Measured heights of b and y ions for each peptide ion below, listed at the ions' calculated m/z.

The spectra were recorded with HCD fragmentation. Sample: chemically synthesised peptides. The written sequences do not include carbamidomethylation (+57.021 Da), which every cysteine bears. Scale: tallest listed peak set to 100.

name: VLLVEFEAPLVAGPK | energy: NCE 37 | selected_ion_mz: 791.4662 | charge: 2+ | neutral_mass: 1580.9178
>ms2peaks
(147.113 11) [y1],
(213.160 100) [b2],
(244.166 10) [y2],
(301.187 19) [y3],
(326.244 33) [b3],
(372.224 35) [y4],
(471.293 10) [y5],
(681.429 33) [y7],
(752.466 20) [y8],
(881.509 16) [y9],
(1028.578 21) [y10],
(1157.620 16) [y11],
(1256.688 7) [y12]

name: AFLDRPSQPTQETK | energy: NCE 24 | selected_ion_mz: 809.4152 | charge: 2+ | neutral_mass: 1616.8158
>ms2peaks
(147.113 19) [y1],
(248.160 89) [y2],
(377.203 14) [y3],
(505.262 10) [y4],
(586.307 100) [y10²⁺],
(603.325 36) [b5],
(685.839 23) [b12²⁺],
(700.362 29) [y12²⁺],
(703.362 66) [y6],
(736.362 20) [b13²⁺],
(915.468 73) [b8],
(1015.505 16) [y9],
(1113.569 17) [b10],
(1241.627 18) [b11],
(1370.670 62) [b12],
(1471.718 28) [b13]

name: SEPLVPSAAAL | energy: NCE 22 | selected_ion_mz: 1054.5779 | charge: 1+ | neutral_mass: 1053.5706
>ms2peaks
(314.135 1) [b3],
(427.219 4) [b4],
(526.287 24) [b5],
(529.298 100) [y6],
(623.340 1) [b6],
(628.366 6) [y7],
(710.372 1) [b7],
(781.409 10) [b8],
(838.503 23) [y9],
(852.446 14) [b9],
(923.483 16) [b10]

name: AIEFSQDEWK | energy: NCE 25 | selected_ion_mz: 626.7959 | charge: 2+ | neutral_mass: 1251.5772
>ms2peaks
(147.113 19) [y1],
(185.128 83) [b2],
(314.171 36) [b3],
(333.192 18) [y2],
(462.235 9) [y3],
(470.214 7) [y7²⁺],
(534.735 6) [y8²⁺],
(577.262 23) [y4],
(705.320 12) [y5],
(792.352 56) [y6],
(939.421 69) [y7],
(1068.463 100) [y8]

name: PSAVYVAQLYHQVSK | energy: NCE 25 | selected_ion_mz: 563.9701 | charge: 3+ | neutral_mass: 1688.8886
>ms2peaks
(147.113 12) [y1],
(185.092 34) [b2],
(234.145 18) [y2],
(256.129 23) [b3],
(299.669 4) [y5²⁺],
(333.213 5) [y3],
(355.198 25) [b4],
(381.201 9) [y6²⁺],
(437.743 9) [y7²⁺],
(461.272 11) [y4],
(501.772 7) [y8²⁺],
(518.261 19) [b5],
(537.291 23) [y9²⁺],
(586.825 21) [y10²⁺],
(598.331 25) [y5],
(615.319 7) [b11²⁺],
(617.329 24) [b6],
(668.356 65) [y11²⁺],
(679.349 10) [b12²⁺],
(688.366 10) [b7],
(717.891 35) [y12²⁺],
(728.883 5) [b13²⁺],
(753.409 75) [y13²⁺],
(761.394 32) [y6],
(772.399 4) [b14²⁺],
(796.925 100) [y14²⁺],
(816.425 14) [b8],
(874.478 18) [y7],
(929.509 4) [b9],
(1002.537 8) [y8],
(1073.574 11) [y9],
(1172.642 3) [y10],
(1335.706 2) [y11]

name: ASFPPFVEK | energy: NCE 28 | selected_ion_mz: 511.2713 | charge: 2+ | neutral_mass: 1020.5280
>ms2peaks
(147.113 3) [y1],
(159.076 6) [b2],
(276.155 1) [y2],
(306.145 1) [b3],
(310.176 2) [y5²⁺],
(358.703 39) [y6²⁺],
(375.224 1) [y3],
(403.198 1) [b4],
(432.237 12) [y7²⁺],
(522.292 2) [y4],
(619.345 28) [y5],
(647.319 1) [b6],
(716.398 100) [y6],
(863.466 11) [y7],
(950.498 2) [y8]

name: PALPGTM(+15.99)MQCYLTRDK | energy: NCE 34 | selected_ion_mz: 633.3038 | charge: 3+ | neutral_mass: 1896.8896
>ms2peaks
(147.113 47) [y1],
(169.097 100) [b2],
(282.181 22) [b3],
(519.289 16) [y4],
(632.373 15) [y5],
(760.339 9) [y12²⁺],
(795.436 11) [y6],
(808.865 65) [y13²⁺],
(815.379 4) [b8],
(865.407 4) [y14²⁺],
(876.399 5) [b15²⁺],
(955.467 24) [y7],
(1083.525 15) [y8],
(1214.566 11) [y9]

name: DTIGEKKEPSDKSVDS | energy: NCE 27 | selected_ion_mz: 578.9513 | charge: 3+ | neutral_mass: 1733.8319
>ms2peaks
(106.050 12) [y1],
(217.082 31) [b2],
(221.077 21) [y2],
(330.166 3) [b3],
(387.187 3) [b4],
(417.696 55) [y8²⁺],
(451.235 25) [b8²⁺],
(482.217 1) [y9²⁺],
(499.761 3) [b9²⁺],
(516.230 2) [b5],
(535.272 7) [y5],
(543.277 3) [b10²⁺],
(546.264 4) [y10²⁺],
(600.791 5) [b11²⁺],
(610.312 13) [y11²⁺],
(650.299 3) [y6],
(664.838 5) [b12²⁺],
(674.833 5) [y12²⁺],
(703.344 100) [y13²⁺],
(708.354 5) [b13²⁺],
(737.331 6) [y7],
(757.888 24) [b14²⁺],
(759.886 50) [y14²⁺],
(772.420 8) [b7],
(815.402 20) [b15²⁺],
(834.384 22) [y8],
(901.463 15) [b8],
(963.427 2) [y9]

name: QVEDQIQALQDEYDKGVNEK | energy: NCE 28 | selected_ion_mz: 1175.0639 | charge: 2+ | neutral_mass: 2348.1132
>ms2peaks
(147.113 7) [y1],
(228.134 8) [b2],
(276.155 8) [y2],
(357.177 7) [b3],
(390.198 78) [y3],
(472.204 31) [b4],
(546.288 74) [y5],
(600.262 37) [b5],
(674.383 100) [y6],
(713.346 46) [b6],
(789.410 36) [y7],
(841.405 27) [b7],
(912.442 25) [b8],
(939.466 47) [y16²⁺],
(952.473 35) [y8],
(996.979 34) [y17²⁺],
(1025.526 24) [b9],
(1061.500 39) [y18²⁺],
(1081.516 54) [y9],
(1102.011 8) [b19²⁺],
(1111.035 11) [y19²⁺],
(1153.585 11) [b10],
(1196.543 43) [y10],
(1324.602 43) [y11],
(1437.686 42) [y12],
(1508.723 37) [y13],
(1636.781 24) [y14]

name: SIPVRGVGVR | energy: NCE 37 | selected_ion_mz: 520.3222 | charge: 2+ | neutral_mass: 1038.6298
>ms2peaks
(175.119 72) [y1],
(201.123 19) [b2],
(274.187 2) [y2],
(298.176 3) [b3],
(322.204 4) [y6²⁺],
(331.209 6) [y3],
(371.738 2) [y7²⁺],
(420.264 100) [y8²⁺],
(430.277 3) [y4],
(476.806 6) [y9²⁺],
(487.299 35) [y5],
(553.346 6) [b5],
(610.367 1) [b6],
(643.400 2) [y6],
(709.436 3) [b7],
(742.468 2) [y7],
(766.457 10) [b8],
(839.521 17) [y8],
(865.525 18) [b9]

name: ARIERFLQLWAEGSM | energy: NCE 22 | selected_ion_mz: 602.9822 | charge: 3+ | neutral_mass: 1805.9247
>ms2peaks
(150.058 48) [y1],
(237.090 18) [y2],
(294.112 9) [y3],
(423.154 5) [y4],
(443.767 1) [b7²⁺],
(494.192 3) [y5],
(507.796 2) [b8²⁺],
(564.338 8) [b9²⁺],
(657.378 17) [b10²⁺],
(680.271 1) [y6],
(692.896 38) [b11²⁺],
(757.417 54) [b12²⁺],
(785.928 60) [b13²⁺],
(829.444 100) [b14²⁺]

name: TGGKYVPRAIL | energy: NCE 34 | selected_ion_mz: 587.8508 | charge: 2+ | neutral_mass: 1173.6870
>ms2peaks
(132.102 3) [y1],
(159.076 9) [b2],
(216.098 4) [b3],
(245.186 1) [y2],
(285.192 1) [y5²⁺],
(344.193 14) [b4],
(430.243 6) [b8²⁺],
(465.761 7) [b9²⁺],
(472.324 3) [y4],
(480.305 9) [y8²⁺],
(507.256 20) [b5],
(508.816 12) [y9²⁺],
(522.303 11) [b10²⁺],
(537.327 14) [y10²⁺],
(569.377 80) [y5],
(606.325 12) [b6],
(668.445 49) [y6],
(703.377 1) [b7],
(831.509 100) [y7],
(859.478 1) [b8],
(930.516 1) [b9],
(959.604 4) [y8],
(1016.625 6) [y9],
(1043.600 1) [b10],
(1073.647 2) [y10]

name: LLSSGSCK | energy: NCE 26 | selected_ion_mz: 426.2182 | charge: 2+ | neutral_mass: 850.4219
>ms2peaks
(147.113 7) [y1],
(227.175 19) [b2],
(307.143 2) [y2],
(394.175 2) [y3],
(451.197 6) [y4],
(538.229 9) [y5],
(625.261 100) [y6],
(738.345 17) [y7]

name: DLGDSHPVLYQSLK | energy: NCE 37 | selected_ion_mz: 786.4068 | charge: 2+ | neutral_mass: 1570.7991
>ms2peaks
(147.113 69) [y1],
(229.118 37) [b2],
(260.197 28) [y2],
(286.140 16) [b3],
(347.229 45) [y3],
(401.167 12) [b4],
(411.193 1) [b8²⁺],
(467.735 1) [b9²⁺],
(474.282 3) [y8²⁺],
(475.287 25) [y4],
(488.199 8) [b5],
(542.811 5) [y9²⁺],
(549.267 2) [b10²⁺],
(586.327 1) [y10²⁺],
(613.296 1) [b11²⁺],
(625.258 58) [b6],
(638.351 38) [y5],
(656.812 1) [b12²⁺],
(672.351 4) [y12²⁺],
(722.310 11) [b7],
(728.893 3) [y13²⁺],
(751.435 29) [y6],
(821.379 29) [b8],
(850.503 10) [y7],
(934.463 44) [b9],
(947.556 100) [y8],
(1084.615 5) [y9],
(1097.526 23) [b10],
(1171.647 2) [y10],
(1225.585 6) [b11],
(1286.674 1) [y11],
(1312.617 4) [b12],
(1343.695 4) [y12]